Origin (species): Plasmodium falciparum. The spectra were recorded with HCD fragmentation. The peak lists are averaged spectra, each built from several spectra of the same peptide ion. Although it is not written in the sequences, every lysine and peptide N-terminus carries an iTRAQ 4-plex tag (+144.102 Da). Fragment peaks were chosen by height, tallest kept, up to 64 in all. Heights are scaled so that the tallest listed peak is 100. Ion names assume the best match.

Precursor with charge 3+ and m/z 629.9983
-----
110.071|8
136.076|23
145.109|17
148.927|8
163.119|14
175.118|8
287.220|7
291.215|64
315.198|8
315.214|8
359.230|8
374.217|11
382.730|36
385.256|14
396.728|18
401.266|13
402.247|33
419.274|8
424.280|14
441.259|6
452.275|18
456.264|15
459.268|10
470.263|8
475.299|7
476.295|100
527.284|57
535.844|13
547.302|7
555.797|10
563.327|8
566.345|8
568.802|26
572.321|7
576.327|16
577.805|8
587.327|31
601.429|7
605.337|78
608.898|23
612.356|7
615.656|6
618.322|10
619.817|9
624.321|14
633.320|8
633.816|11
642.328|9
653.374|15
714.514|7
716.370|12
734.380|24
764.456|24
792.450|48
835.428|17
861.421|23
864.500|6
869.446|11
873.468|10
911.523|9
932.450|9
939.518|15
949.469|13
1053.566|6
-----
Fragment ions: 291.215 (y1 +K), 419.274 (y2 +Q), 476.295 (y3 +G), 605.337 (y4 +E), 734.380 (y5 +E), 835.428 (y6 +T), 949.469 (y7 +N), 315.198 (b4^2+), 792.450 (b5 +Y), 396.728 (b5^2+), 939.518 (b6 +F), 470.263 (b6^2+), 1053.566 (b7 +N), 527.284 (b7^2+), 577.805 (b8^2+ +T), 642.328 (b9^2+ +E), 401.266 (y2-18), 402.247 (y2-17), 459.268 (y3-17), 587.327 (y4-18), 716.370 (y5-18), 932.450 (y7-17), 612.356 (b4-17), 568.802 (b8-18^2+), 633.320 (b9-18^2+), 633.816 (b9-17^2+), 764.456 (a5), 911.523 (a6), 624.321 (prec-17^3+), 136.076 (Y immonium), 145.109 (whole tag)
Best match: RLTNYFNTEEGQK [very high, 99%]
Molecular formula: C77[13C]6H130N22[15N]2O26
Monoisotopic mass: 1886.9730 Da
Explained intensity: 66%
Backbone bonds with an ion: 9 of 12